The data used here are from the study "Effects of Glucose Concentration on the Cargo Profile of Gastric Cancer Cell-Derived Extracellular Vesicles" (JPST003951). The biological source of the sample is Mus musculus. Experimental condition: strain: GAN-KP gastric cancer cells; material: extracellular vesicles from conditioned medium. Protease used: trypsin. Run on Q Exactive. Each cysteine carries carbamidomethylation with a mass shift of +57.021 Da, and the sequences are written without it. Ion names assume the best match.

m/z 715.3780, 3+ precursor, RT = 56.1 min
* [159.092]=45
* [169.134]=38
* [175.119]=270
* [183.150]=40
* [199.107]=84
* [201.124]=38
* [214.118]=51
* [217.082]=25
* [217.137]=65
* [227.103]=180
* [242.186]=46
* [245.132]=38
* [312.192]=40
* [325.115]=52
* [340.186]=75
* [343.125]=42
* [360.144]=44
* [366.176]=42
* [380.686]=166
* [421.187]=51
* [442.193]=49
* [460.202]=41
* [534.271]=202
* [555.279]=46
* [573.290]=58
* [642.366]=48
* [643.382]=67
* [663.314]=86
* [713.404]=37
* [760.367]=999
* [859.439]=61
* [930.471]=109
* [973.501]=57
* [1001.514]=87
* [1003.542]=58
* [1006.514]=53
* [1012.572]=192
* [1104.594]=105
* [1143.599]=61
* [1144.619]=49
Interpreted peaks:
175.119 y1
199.107 internal PT
217.082 internal DT
217.137 internal LM-CO
227.103 internal PE
242.186 internal LK
245.132 internal LM
312.192 internal PTL
340.186 internal PEI
343.125 b4-H2O
380.686 y6²⁺
421.187 y3
442.193 b5-H2O
460.202 b5
534.271 y4
555.279 b6-H2O
573.290 b6
663.314 y5
760.367 y6
859.439 y7
930.471 y8
1001.514 y9
1012.572 b10
1143.599 b11
Candidate: GDTSVLKPTLMAAVPEIMDR
P(correct): 0.99
Other candidates: none in contention
Modified residues: none | Monoisotopic mass: 2143.1017 Da | Error: +4.9 ppm | Intensity explained: 79% | Backbone bonds with an ion: 11 of 19 | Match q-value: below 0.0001 | Species: Mus musculus | Precursor neutral mass: 2143.112 Da